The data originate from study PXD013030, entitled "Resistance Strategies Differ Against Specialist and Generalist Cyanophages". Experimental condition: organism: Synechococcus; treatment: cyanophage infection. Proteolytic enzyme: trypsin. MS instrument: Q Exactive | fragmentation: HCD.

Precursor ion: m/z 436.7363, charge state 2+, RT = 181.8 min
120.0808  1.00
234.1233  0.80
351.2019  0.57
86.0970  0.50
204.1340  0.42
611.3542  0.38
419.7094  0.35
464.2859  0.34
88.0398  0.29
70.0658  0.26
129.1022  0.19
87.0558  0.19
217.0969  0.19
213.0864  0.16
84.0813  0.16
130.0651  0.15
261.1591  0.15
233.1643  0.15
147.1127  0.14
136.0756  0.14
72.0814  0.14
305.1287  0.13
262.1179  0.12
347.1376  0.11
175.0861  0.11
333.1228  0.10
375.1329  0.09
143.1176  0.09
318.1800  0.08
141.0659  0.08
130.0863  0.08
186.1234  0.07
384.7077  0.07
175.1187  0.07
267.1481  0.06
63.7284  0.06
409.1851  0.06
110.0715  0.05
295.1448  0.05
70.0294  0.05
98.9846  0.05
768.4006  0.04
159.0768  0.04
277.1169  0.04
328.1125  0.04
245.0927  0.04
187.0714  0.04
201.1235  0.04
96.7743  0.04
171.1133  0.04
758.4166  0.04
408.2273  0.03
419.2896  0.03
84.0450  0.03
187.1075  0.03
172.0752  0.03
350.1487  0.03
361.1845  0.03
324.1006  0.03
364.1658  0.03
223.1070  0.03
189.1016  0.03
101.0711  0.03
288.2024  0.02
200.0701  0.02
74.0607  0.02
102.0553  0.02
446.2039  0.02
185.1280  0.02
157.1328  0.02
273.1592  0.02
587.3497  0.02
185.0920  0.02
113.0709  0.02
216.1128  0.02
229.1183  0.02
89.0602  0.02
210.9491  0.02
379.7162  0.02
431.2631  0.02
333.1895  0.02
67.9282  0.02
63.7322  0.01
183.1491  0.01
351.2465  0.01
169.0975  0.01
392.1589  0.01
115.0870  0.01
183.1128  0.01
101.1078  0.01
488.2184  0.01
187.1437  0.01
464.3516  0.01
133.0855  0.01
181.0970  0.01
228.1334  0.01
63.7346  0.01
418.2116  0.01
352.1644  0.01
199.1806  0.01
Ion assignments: 84.08 immonium K-NH3 | 86.10 immonium L/I | 87.06 a1 | 101.11 immonium K | 120.08 immonium F | 129.10 y1-H2O | 130.09 y1-NH3 | 147.11 y1 | 186.12 y2-H2O | 187.11 y2-NH3 | 204.13 y2 | 233.16 internal-FL-CO | 234.12 a2 | 245.09 b2-NH3 | 261.16 internal-FL | 262.12 b2 | 267.15 internal-FF-CO | 295.14 internal-FF | 318.18 internal-LFG | 333.19 y3-H2O | 351.20 y3 | 379.72 y6^2 | 392.16 b3-NH3 | 408.23 internal-FFL | 409.19 b3 | 464.29 y4 | 611.35 y5 | 758.42 y6
Likeliest peptide: NFFLFGK (very high, 99%)
Calculated mass: 871.4592 Da
Share of listed intensity explained: 60%
Observed mass: 871.458 Da
Residues whose order the peaks leave open: none